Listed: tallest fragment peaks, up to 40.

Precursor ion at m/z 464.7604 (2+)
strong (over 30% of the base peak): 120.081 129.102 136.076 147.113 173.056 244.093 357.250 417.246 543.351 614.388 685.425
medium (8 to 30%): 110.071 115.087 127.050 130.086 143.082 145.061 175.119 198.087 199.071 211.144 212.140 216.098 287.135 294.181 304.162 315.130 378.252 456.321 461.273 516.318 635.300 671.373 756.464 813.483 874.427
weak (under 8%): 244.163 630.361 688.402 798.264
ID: N[Deamidated]GAAASVPLK (high, 99%)
Modified residues: deamidation on N1 | Elemental formula: C40H69N11O14 | Mass error: +4.0 ppm | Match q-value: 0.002 | Organism: Cellulophaga lytica | Order not fixed by the main ion series: P8-L9
Fragment matches: y1 at 147.11 | y3 at 357.25 | y4 at 456.32 | y5 at 543.35 | y6 at 614.39 | y7 at 685.43 | y8 at 756.46 | y9 at 813.48 | b2 at 173.06 | b3 at 244.09 | b4 at 315.13 | y1-H2O at 129.10 | y1-NH3 at 130.09 | a2 at 145.06 | a3 at 216.10 | a4 at 287.14 | internal AA-CO at 115.09 | internal AA at 143.08 | internal PL at 211.14

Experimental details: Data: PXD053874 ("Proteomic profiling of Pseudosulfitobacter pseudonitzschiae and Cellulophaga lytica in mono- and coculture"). The study covers Cellulophaga lytica and Pseudosulfitobacter pseudonitzschiae. Sample details: material: cells from agar colonies; medium: RMAR agar (1.2% agar). Protease used: trypsin. Spectra were recorded on Orbitrap Exploris 480 using HCD fragmentation.